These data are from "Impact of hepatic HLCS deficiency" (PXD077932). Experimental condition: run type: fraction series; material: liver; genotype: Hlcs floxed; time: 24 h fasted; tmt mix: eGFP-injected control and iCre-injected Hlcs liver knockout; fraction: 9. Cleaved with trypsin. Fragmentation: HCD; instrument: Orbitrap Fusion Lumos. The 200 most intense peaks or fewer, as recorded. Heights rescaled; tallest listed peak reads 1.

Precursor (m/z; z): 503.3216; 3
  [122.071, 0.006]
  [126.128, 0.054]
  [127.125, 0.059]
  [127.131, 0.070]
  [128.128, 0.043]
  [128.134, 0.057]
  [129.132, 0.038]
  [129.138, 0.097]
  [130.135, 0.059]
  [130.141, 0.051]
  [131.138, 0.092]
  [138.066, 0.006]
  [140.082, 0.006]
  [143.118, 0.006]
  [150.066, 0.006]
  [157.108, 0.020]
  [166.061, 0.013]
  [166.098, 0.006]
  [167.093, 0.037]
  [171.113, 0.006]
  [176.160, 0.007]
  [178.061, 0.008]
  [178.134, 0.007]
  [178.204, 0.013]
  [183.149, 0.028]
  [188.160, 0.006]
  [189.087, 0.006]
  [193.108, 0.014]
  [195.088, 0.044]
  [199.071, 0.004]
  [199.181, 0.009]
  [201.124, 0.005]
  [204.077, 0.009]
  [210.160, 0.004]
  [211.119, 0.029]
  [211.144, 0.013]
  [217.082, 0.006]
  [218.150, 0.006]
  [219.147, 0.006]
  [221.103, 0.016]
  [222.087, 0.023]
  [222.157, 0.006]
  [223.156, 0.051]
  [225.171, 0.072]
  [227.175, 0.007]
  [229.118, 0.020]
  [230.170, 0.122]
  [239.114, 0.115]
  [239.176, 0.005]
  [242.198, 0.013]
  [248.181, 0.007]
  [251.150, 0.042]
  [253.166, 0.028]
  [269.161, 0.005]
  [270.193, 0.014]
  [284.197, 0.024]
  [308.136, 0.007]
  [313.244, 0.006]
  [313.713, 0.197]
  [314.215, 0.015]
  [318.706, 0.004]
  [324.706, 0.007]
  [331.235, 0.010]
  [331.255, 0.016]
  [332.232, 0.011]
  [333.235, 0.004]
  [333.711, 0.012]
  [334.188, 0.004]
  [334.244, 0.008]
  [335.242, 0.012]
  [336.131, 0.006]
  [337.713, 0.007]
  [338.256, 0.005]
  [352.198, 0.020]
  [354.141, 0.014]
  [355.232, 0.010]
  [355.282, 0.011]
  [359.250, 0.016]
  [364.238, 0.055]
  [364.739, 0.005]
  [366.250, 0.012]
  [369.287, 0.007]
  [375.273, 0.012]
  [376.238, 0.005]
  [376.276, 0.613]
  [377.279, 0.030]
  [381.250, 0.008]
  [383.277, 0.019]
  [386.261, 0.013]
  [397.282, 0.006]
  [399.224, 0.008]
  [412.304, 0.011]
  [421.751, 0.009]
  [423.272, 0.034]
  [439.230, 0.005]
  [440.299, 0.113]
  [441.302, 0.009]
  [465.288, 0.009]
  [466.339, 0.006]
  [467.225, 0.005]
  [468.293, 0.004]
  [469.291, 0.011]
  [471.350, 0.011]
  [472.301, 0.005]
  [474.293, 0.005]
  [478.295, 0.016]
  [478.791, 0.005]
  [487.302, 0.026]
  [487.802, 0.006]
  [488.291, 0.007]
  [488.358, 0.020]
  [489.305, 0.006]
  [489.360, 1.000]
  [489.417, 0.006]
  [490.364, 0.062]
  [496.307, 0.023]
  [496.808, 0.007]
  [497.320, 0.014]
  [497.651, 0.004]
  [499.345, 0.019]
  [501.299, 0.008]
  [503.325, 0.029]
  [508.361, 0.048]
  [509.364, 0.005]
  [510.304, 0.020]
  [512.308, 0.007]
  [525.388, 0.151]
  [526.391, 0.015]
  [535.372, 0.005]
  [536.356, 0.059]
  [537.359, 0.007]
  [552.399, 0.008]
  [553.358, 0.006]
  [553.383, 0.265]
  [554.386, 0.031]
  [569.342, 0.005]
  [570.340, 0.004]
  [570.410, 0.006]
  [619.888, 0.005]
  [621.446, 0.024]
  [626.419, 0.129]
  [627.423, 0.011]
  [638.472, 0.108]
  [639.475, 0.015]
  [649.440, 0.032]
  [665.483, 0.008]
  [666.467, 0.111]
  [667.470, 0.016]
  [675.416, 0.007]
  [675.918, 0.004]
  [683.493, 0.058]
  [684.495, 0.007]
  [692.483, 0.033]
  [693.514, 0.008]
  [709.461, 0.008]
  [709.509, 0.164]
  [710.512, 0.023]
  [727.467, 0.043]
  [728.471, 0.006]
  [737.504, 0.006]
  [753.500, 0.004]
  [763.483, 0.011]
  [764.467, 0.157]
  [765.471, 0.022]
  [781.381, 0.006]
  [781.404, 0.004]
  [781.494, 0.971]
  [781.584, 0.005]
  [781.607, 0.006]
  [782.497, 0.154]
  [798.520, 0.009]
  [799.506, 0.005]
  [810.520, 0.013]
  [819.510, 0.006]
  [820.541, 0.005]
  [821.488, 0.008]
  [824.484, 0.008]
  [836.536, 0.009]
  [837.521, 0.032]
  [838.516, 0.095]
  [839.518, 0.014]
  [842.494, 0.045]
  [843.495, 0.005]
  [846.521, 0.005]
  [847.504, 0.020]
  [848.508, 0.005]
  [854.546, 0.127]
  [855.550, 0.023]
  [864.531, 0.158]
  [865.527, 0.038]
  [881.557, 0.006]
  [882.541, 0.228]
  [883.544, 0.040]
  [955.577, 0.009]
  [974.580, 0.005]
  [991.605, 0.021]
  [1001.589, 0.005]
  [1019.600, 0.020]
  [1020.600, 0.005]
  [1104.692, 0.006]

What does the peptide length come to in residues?
The peptide is 11 residues long.

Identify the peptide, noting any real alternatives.
RILGLLDTHLK(tmt)
Confidence in the match: near certain

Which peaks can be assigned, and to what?
126.128 is reporter, 127.125 is reporter, 127.131 is reporter, 128.128 is reporter, 128.134 is reporter, 129.132 is reporter, 129.138 is reporter, 130.135 is reporter, 130.141 is reporter, 131.138 is reporter, 143.118 is int. LG-28, 171.113 is int. LG, 189.087 is int. DT-28, 199.071 is int. DT-18, 199.181 is int. IL-28, 201.124 is int. LD-28, 211.119 is int. TH-28, 217.082 is int. DT, 221.103 is int. TH-18, 223.156 is int. HL-28, 227.175 is int. IL, 229.118 is int. LD, 230.170 is tag ion, 239.114 is int. TH, 242.198 is a2, 251.150 is int. HL, 253.166 is b2-17, 270.193 is b2, 284.197 is int. ILG, 313.713 is y3^2, 314.215 is y3^2 M+1, 334.188 is int. THL-18, 336.131 is int. DTH-18, 352.198 is int. THL, 354.141 is int. DTH, 355.232 is y4-18^2, 355.282 is a3, 359.250 is y1-17, 364.238 is y4^2, 364.739 is y4^2 M+1, 366.250 is b3-17, 376.276 is y1, 377.279 is y1 M+1, 383.277 is b3, 397.282 is int. ILGL, 399.224 is int. GLLD, 412.304 is a4, 421.751 is y5^2, 423.272 is b4-17, 440.299 is b4, 441.302 is b4 M+1, 467.225 is int. LDTH, 469.291 is y6-18^2, 471.350 is y2-18, 478.295 is y6^2, 489.360 is y2, 490.364 is y2 M+1, 497.320 is parent-18^3, 497.651 is parent-18^3 M+1, 501.299 is b9-18^2, 503.325 is parent^3, 510.304 is b9^2, 525.388 is a5, 526.391 is a5 M+1, 535.372 is b5-18, 536.356 is b5-17, 537.359 is b5-17 M+1, 553.383 is b5, 554.386 is b5 M+1, 619.888 is y9^2, 626.419 is y3, 627.423 is y3 M+1, 638.472 is a6, 639.475 is a6 M+1, 649.440 is b6-17, 666.467 is b6, 667.470 is b6 M+1, 709.461 is y4-18, 727.467 is y4, 728.471 is y4 M+1, 753.500 is a7, 763.483 is b7-18, 764.467 is b7-17, 765.471 is b7-17 M+1, 781.494 is b7, 782.497 is b7 M+1, 824.484 is y5-18, 842.494 is y5, 843.495 is y5 M+1, 854.546 is a8, 855.550 is a8 M+1, 864.531 is b8-18, 865.527 is b8-18 M+1, 882.541 is b8, 883.544 is b8 M+1, 955.577 is y6, 991.605 is a9, 1001.589 is b9-18, 1019.600 is b9, 1020.600 is b9 M+1

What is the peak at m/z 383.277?
m/z 383.277 is identified as b3, representing the first 3 residues (RIL), charge 1+.

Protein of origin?
Elongation factor 1-gamma (Eef1g, Q9D8N0), residues 137 to 147.

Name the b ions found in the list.
b2, b3, b4, b5, b6, b7, b8 and b9.